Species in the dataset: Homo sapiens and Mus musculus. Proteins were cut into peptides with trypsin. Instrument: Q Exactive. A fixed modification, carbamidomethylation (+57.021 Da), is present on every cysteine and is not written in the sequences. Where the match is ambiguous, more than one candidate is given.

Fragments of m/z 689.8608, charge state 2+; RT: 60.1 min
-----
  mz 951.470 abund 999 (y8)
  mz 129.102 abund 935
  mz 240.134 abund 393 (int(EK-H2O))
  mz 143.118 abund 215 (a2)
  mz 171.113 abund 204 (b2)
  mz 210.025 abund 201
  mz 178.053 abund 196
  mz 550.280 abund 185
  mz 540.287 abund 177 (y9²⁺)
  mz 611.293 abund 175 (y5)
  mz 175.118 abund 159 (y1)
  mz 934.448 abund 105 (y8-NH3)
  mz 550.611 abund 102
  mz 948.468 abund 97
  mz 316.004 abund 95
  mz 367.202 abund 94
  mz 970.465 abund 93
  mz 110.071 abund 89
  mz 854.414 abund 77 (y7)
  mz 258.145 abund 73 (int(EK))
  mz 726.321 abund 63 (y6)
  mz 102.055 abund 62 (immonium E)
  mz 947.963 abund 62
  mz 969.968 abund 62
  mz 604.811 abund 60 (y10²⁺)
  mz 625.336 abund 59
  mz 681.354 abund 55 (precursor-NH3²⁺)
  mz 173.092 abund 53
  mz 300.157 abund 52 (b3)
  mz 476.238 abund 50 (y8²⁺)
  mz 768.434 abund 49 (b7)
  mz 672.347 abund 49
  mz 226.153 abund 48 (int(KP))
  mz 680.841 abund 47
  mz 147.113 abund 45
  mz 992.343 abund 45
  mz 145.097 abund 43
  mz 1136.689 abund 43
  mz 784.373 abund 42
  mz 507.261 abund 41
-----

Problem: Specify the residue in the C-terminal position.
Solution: R = arginine.

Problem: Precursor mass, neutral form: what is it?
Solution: Using (m/z − 1.00728) × 2, the mass is 1377.707 Da.

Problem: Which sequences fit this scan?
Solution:
  GLEKPKDMGFTR (0.99)

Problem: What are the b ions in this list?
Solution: b2, b3 and b7.